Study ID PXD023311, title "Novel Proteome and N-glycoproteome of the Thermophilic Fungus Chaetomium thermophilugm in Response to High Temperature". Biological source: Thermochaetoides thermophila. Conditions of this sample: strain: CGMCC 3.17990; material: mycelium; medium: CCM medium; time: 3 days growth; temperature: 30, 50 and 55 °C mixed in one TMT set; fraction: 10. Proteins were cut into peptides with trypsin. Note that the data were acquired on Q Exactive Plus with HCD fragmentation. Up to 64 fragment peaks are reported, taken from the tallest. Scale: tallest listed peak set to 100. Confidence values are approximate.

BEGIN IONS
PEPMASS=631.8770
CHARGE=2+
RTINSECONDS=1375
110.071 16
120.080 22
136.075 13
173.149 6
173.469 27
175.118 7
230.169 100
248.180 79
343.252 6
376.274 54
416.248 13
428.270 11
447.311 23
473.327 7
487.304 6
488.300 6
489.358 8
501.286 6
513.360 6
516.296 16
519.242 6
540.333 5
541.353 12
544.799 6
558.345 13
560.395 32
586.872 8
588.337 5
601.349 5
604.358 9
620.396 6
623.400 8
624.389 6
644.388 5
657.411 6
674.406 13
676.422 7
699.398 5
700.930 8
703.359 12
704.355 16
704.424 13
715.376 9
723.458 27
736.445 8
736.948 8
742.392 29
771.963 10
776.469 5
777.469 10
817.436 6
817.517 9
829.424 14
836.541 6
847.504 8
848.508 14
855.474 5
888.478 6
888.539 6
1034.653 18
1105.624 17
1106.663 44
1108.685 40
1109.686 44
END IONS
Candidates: {"[TMT6plex]-WATDLAK[TMT6plex]": 0.99}
Modifications: a TMT 6/10/11-plex tag on the N-terminus and a TMT 6/10/11-plex tag on K7 | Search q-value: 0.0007 | Protein match: Nucleoporin NSP1 (NSP1, G0SBQ3) | Location: 474-480 | Species: Chaetomium thermophilum | Precursor neutral mass: 1261.739 Da | Order not shown by the fragments: none
Peak identities:
230.169  intact tag
376.274  y1
416.248  b1
447.311  y2
560.395  y3
588.337  b3
657.411  y4-H2O
703.359  b4
776.469  y5
847.504  y6